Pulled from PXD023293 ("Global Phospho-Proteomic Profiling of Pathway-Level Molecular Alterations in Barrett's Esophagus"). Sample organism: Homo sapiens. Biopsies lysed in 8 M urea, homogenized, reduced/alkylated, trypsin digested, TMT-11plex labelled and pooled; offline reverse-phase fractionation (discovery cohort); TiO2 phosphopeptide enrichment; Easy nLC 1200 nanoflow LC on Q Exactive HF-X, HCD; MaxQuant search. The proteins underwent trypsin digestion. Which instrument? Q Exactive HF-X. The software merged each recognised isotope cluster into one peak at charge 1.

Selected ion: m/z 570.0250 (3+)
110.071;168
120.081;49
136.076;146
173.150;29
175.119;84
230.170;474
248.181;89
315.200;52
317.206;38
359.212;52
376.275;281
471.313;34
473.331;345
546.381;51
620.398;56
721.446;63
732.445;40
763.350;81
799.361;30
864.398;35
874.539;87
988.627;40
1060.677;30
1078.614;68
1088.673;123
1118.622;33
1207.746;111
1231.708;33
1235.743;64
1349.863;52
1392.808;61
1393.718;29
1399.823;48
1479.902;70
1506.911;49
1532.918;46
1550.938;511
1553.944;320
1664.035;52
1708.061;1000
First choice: (tmt)-EGTK(tmt)ITFPK(tmt)
Estimated probability: 99%
Modifications: a TMT 6/10/11-plex tag on the N-terminus, a TMT 6/10/11-plex tag on K4 and a TMT 6/10/11-plex tag on K9; Calculated mass: 1707.0539 Da; Observed mass: 1707.053 Da; Residues whose order the peaks leave open: G2-K4
Fragment annotation: Imm-F at 120.081 | cleaved tag at 230.170 | b1 at 359.212 | y1 at 376.275 | y2 at 473.331 | y3 at 620.398 | y4 at 721.446 | b4 at 874.539 | a6 at 1060.677 | b6 at 1088.673 | a7 at 1207.746 | b7 at 1235.743 | y8 at 1349.863 | prec at 1708.061